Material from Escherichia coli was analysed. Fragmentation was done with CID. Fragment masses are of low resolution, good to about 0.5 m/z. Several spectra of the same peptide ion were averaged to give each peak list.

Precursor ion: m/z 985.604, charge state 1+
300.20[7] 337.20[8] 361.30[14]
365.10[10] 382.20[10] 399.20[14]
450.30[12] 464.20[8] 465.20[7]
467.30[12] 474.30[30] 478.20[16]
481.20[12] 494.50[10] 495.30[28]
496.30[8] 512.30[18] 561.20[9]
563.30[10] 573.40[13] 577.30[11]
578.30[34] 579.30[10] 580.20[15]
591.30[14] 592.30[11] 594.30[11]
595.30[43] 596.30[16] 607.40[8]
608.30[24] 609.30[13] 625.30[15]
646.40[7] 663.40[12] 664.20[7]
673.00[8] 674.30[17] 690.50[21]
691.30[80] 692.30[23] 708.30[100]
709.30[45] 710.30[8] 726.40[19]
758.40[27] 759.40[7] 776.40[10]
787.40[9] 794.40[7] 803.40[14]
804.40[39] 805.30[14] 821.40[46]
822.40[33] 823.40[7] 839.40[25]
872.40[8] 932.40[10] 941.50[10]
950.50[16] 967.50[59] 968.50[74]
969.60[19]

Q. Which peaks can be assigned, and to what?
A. y3 (361.30), y4 (474.30), y5 (573.40), y7 (758.40), y8 (872.40), b5 (512.30), b6 (625.30), b7 (726.40), b8 (839.40), b6-H2O (607.40), b7-H2O (708.30), b8-H2O (821.40), p-H2O (967.50), p-NH3 (968.50), b7-H2O isotope (709.30), y7 isotope (759.40)

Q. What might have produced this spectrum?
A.
  INGQVITIK - 99%

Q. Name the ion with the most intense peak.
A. The ion at m/z 708.30 is b7-H2O, corresponding to the first 7 residues (INGQVIT), charge 1+ after loss of water.

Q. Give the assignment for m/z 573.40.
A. m/z: 573.40 | Ion: y5 | Description: the last 5 residues (VITIK), charge 1+